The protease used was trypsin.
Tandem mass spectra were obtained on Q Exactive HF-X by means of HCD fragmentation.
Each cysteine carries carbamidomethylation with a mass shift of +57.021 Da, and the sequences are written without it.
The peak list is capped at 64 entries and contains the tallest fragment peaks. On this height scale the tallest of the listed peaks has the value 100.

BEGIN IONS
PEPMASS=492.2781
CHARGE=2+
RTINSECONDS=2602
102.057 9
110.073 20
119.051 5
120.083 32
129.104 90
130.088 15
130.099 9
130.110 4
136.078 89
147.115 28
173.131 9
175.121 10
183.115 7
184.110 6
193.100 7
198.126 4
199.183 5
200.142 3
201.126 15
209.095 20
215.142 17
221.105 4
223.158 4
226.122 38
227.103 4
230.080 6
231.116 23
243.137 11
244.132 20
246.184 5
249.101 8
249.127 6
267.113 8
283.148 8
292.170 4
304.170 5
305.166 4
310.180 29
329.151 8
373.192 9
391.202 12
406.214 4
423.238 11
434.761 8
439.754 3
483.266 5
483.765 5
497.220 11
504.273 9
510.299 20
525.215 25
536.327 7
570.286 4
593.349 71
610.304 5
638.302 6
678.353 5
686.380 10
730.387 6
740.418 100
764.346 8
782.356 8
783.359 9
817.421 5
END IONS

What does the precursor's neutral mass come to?
First m/z − 1.00728, then × 2: 982.542 Da.

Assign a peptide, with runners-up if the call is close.
#1 DKFGITFR, confident

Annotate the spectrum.
y6 = 740.42, y5 = 593.35, b2-H2O = 226.12, immonium F = 120.08, b2 = 244.13, b3 = 391.20, y3 = 423.24, y1 = 175.12, b3-H2O = 373.19, y7(2+) = 434.76, y4 = 536.33, precursor-NH3(2+) = 483.77, precursor-H2O(2+) = 483.27, y3-NH3 = 406.21, y2-NH3 = 305.17, b2-NH3 = 227.10

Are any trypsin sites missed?
Number missed: 1, directly after K2.